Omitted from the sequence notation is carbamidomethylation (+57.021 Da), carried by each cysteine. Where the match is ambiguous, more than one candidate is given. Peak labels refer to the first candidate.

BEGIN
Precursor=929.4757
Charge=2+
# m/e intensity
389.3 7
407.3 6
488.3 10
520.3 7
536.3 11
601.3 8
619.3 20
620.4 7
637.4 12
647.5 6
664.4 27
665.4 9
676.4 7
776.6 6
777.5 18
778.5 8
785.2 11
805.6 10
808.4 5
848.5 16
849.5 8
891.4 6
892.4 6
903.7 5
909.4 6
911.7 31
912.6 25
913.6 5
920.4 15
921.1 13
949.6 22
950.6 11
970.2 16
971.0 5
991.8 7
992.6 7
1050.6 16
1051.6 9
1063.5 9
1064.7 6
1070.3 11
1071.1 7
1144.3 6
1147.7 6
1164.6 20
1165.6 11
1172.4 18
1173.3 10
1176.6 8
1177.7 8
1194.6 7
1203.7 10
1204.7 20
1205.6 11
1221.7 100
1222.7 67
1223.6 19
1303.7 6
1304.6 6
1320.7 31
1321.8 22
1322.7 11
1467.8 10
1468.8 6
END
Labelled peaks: 407.3 y3; 536.3 y4; 664.4 y5; 777.5 y6; 848.5 y7; 949.6 y8; 1050.6 y9; 1164.6 y10; 1221.7 y11; 1320.7 y12; 1467.8 y13; 785.2 y14^2; 637.4 b6; 808.4 b8; 909.4 b9; 1194.6 b12; 1322.7 b13; 389.3 y3-18; 647.5 y5-17; 1147.7 y10-17; 1203.7 y11-18; 1204.7 y11-17; 1303.7 y12-17; 520.3 b5-18; 619.3 b6-18; 676.4 b7-18; 891.4 b9-18; 892.4 b9-17; 1063.5 b11-18; 1176.6 b12-18; 1177.7 b12-17; 920.4 parent-18^2; 620.4 b6-18 M+1; 665.4 y5 M+1; 778.5 y6 M+1; 849.5 y7 M+1; 950.6 y8 M+1; 1051.6 y9 M+1; 1064.7 b11-18 M+1; 1165.6 y10 M+1; 1205.6 y11-17 M+1; 1222.7 y11 M+1; 1321.8 y12 M+1; 1468.8 y13 M+1
Best hit: MSATFVGNTTAIQELFK (secure)
Modified residues: none | Molecular formula: C83H132N20O26S | Matched intensity: 74% | Backbone bonds with an ion: 12 of 16 | Observed mass: 1856.937 Da | Residues whose order the peaks leave open: M1-A3, L15-K17

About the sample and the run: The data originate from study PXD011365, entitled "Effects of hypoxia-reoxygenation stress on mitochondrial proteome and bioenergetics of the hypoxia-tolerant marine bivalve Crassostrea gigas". Species: Magallana gigas. Recorded for this sample: material: gill mitochondria; extract: phosphoprotein-enriched mitochondrial proteins. Protease used: trypsin. Low-resolution MS/MS; allow 0.5 m/z on fragment masses.